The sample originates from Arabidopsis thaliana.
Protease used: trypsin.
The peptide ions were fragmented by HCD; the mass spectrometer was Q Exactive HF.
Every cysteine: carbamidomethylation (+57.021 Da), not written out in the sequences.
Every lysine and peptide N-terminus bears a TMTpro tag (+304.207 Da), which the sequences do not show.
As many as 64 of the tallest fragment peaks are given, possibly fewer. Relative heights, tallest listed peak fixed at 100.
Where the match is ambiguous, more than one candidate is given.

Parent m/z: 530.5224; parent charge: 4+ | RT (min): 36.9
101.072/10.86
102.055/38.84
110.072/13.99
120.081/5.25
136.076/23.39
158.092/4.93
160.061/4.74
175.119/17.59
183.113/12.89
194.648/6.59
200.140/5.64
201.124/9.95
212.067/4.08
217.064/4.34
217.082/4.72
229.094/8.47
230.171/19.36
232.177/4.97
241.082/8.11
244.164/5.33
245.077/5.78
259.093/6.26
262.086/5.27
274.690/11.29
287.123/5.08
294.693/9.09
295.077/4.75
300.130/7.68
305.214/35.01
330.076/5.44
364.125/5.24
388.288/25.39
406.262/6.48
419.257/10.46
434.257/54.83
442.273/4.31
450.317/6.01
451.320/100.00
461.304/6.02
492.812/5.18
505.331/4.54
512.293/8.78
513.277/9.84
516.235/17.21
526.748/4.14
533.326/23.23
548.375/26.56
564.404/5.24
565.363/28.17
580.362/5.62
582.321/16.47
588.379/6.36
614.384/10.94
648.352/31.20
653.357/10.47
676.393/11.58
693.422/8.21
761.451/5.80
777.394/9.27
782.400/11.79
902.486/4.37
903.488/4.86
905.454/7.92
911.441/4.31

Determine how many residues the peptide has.
The peptide has 12 residues.

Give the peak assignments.
ion	m/z
y1	451.320
y2	565.363
y3	693.422
b1	434.257
b2	533.326
b3	648.352
b4	777.394
b5	905.454
y3-NH3	676.393
a1	406.262
a2	505.331
immonium Q	101.072
immonium E	102.055
intact tag	305.214

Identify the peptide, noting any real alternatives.
EVDEQM(ox)M(ox)NIQNK - very high, 99%

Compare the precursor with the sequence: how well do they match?
The calculated m/z equals 530.5218; accordingly, the error equals +1.1 ppm.